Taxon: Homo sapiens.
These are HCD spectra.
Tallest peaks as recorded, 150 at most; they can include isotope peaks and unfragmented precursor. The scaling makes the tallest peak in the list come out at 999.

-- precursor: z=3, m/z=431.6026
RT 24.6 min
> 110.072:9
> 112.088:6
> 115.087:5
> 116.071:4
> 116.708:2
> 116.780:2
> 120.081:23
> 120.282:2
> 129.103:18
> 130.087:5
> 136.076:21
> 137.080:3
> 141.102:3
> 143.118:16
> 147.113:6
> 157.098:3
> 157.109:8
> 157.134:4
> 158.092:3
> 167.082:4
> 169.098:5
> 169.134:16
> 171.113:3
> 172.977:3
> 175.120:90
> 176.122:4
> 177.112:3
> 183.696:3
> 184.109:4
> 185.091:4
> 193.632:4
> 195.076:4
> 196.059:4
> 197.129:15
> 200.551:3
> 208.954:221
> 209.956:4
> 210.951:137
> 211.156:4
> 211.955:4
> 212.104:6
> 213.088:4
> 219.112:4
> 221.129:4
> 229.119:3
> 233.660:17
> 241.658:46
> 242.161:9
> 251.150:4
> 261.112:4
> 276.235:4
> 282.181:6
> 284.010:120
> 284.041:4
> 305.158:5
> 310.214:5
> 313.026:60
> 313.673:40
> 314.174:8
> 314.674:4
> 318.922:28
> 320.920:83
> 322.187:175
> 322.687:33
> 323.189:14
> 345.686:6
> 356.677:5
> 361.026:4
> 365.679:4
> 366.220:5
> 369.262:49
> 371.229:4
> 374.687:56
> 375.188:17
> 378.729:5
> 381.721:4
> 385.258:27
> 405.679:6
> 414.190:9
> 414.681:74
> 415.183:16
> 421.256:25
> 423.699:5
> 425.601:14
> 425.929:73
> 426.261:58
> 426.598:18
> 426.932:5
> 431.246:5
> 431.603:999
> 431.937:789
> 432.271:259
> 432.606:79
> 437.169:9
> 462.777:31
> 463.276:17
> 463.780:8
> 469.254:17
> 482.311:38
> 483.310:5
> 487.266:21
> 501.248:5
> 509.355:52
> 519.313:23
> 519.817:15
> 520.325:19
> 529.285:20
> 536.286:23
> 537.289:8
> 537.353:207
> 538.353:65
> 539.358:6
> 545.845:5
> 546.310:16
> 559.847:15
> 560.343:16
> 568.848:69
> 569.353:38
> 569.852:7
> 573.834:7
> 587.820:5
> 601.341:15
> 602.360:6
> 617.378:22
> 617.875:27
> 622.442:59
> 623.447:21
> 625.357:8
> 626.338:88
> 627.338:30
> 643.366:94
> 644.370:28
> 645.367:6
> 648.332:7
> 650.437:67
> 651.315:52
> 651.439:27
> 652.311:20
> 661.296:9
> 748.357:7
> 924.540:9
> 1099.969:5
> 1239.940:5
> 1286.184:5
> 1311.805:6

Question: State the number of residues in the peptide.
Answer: It contains 11 residues.

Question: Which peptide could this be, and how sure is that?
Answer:
* RVLPAIPSQRR: near certain, 99%

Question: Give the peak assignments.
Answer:
R-NH3 immonium: 112.09
b2-NH3++: 120.08
PA-CO internal: 141.10
PS-CO internal: 157.10
y1-H2O: 157.11
y1-NH3: 158.09
PS-H2O internal: 167.08
PA internal: 169.10
y1: 175.12
y1 iso1: 176.12
PS internal: 185.09
b4++: 233.66
LPA internal: 282.18
VLP internal: 310.21
y5-NH3++: 313.67
y5-NH3++ iso1: 314.17
y5-NH3++ iso2: 314.67
y5++: 322.19
y5++ iso1: 322.69
y5++ iso2: 323.19
b3: 369.26
y6++: 378.73
precursor-H2O+++: 425.60
precursor-NH3+++: 425.93
precursor-NH3+++ iso1: 426.26
precursor-NH3+++ iso2: 426.60
precursor-NH3+++ iso3: 426.93
precursor+++: 431.60
precursor+++ iso1: 431.94
precursor+++ iso2: 432.27
precursor+++ iso3: 432.61
y8++: 462.78
y8++ iso1: 463.28
y8++ iso2: 463.78
PSQR internal: 469.25
a5: 509.36
y9++: 519.31
y9++ iso1: 519.82
b5-NH3: 520.33
y4-NH3: 529.29
b5: 537.35
b5 iso1: 538.35
b5 iso2: 539.36
y4: 546.31
b10++: 559.85
b10++ iso1: 560.34
y10++: 568.85
y10++ iso1: 569.35
y10++ iso2: 569.85
a6: 622.44
a6 iso1: 623.45
y5-H2O: 625.36
y5-NH3: 626.34
y5-NH3 iso1: 627.34
y5: 643.37
y5 iso1: 644.37
b6: 650.44
b6 iso1: 651.44
y8: 924.54